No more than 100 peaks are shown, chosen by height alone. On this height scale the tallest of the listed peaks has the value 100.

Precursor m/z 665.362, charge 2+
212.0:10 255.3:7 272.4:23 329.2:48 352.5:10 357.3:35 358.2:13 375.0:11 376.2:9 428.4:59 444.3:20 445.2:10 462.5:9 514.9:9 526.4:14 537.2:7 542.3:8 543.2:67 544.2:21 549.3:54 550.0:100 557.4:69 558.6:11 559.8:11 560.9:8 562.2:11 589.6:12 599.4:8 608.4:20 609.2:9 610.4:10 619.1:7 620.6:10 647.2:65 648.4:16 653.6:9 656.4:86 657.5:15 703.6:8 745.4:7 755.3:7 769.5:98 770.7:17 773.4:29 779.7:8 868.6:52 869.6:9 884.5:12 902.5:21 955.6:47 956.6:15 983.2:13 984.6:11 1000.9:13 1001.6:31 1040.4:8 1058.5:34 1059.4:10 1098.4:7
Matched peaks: 329.2: y3, 428.4: y4, 557.4: y5, 769.5: y7, 868.6: y8, 955.6: y9, 608.4: y11^2+, 773.4: b7, 902.5: b8, 1001.6: b9, 1058.5: b10, 255.3: y2-NH3, 357.3: b3-H2O, 444.3: b4-H2O, 884.5: b8-H2O, 984.6: b9-NH3, 745.4: a7, 770.7: y7 M+1, 869.6: y8 M+1, 956.6: y9 M+1, 1059.4: b10 M+1
Match: NPYSVIVEVGPR
Probability correct: 99%
Other candidates: n/a
Mods: none
Bond coverage: 8 of 11
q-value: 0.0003
From protein: phosphoribosylformylglycinamidine synthase (Os05g0104650, B9FM04)
Position in protein: 170-181
Observed mass: 1328.709 Da

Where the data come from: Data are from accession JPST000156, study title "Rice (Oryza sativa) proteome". Taxon: Oryza sativa. Sample conditions: material: undifferentiated cultured cells; extract: tryptic digest. Protease for the digest: trypsin. Measured on LTQ Orbitrap. Expect fragment mass errors of up to 0.5 m/z.